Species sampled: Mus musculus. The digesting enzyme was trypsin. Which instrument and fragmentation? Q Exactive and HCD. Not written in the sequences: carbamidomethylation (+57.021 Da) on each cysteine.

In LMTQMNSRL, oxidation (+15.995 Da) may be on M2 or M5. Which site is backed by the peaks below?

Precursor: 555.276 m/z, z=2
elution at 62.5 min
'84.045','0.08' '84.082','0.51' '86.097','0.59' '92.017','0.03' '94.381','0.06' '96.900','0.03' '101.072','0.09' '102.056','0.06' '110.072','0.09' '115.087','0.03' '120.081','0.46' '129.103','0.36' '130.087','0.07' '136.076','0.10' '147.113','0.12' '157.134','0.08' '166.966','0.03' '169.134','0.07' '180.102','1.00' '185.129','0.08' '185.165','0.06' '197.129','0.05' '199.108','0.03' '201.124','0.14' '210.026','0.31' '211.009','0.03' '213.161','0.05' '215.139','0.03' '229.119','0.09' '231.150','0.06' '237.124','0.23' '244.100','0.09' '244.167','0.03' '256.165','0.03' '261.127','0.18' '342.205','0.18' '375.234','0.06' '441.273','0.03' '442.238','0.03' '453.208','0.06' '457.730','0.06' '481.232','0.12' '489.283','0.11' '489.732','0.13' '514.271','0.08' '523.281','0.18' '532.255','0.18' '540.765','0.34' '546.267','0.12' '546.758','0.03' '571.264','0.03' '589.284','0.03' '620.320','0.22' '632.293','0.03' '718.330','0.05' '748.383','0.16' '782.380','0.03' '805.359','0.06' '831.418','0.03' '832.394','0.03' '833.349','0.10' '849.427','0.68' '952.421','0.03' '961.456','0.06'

b2 at 261.127, y5 at 620.320 and y7 at 849.427 will fit M2 but will not fit M5. site: M2 | peptide: LM[Oxidation]TQMNSRL.

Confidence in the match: very high
Annotated peaks: 84.045 immonium Q-NH3, 86.097 immonium L/I, 101.072 immonium Q, 197.129 b2-CH4SO, 261.127 b2, 375.234 y3, 489.283 y4, 489.732 b8(2+), 523.281 precursor-CH4SO(2+), 546.267 precursor-H2O(2+), 546.758 precursor-NH3(2+), 620.320 y5, 748.383 y6, 831.418 y7-H2O, 832.394 y7-NH3, 849.427 y7